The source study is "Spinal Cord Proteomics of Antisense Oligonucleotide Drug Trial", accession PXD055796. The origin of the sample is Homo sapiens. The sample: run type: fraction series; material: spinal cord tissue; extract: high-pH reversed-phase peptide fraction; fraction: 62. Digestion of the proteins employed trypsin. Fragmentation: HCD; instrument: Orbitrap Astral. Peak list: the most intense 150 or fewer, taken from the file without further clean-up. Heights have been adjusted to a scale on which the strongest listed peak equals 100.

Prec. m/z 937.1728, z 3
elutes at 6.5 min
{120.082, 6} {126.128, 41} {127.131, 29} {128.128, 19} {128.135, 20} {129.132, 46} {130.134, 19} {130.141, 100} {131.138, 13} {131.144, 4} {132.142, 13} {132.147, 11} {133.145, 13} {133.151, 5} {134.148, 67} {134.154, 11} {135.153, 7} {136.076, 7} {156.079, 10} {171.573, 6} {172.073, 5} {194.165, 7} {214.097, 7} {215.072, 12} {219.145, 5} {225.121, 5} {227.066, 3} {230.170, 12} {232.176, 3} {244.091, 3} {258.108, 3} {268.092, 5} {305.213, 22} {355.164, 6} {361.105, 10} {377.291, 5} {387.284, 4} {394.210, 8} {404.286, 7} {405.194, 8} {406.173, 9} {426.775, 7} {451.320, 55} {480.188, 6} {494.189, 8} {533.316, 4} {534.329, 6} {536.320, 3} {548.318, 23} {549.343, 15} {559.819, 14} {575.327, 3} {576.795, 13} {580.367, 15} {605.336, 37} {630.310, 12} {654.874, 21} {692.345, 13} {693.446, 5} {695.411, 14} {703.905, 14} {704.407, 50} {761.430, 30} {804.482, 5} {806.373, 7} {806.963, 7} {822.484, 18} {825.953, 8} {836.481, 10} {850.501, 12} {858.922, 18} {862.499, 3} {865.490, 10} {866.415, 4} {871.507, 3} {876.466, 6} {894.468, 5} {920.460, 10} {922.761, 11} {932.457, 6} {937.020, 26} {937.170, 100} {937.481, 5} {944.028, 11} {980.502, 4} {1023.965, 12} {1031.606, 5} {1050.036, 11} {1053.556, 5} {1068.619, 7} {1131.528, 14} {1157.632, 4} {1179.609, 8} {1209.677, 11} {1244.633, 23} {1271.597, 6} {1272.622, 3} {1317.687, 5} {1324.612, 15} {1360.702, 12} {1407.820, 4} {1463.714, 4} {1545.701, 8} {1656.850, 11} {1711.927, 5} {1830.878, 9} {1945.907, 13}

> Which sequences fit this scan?
[+304.2071]-K[+304.2071]DNENVVNEYSSELEK[+304.2071]
How sure: 99%

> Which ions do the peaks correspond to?
ion	m/z
reporter ion	130.141
parent+++	937.170
reporter ion	134.148
y1	451.320
b7++	704.407
reporter ion	129.132
reporter ion	126.128
b5++	605.336
b8++	761.430
reporter ion	127.131
b4++	548.318
whole tag	305.213
b6++	654.874
reporter ion	128.135
reporter ion	128.128
reporter ion	130.134
y4	822.484
y2	580.367
b7-H2O++	695.411
reporter ion	131.138
reporter ion	132.142
reporter ion	133.145
reporter ion	132.147
b13-H2O++	1050.036
b5	1209.677
reporter ion	134.154
b9++	825.953
internal NEYS	494.189
b2++	426.775
imm. Y	136.076
reporter ion	135.153
reporter ion	133.151
y3	693.446
y4-H2O	804.482
reporter ion	131.144
b7	1407.820

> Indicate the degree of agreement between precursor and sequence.
The deviation from the calculated m/z of 937.1727 is +0.1 ppm.

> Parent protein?
Fibrinogen beta chain (FGB, P02675), residues 163 to 178.

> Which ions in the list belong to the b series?
b2, b4, b5, b6, b7, b8 and b9.

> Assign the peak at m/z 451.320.
It is y1 at m/z 451.320: the last residue (K), charge 1+.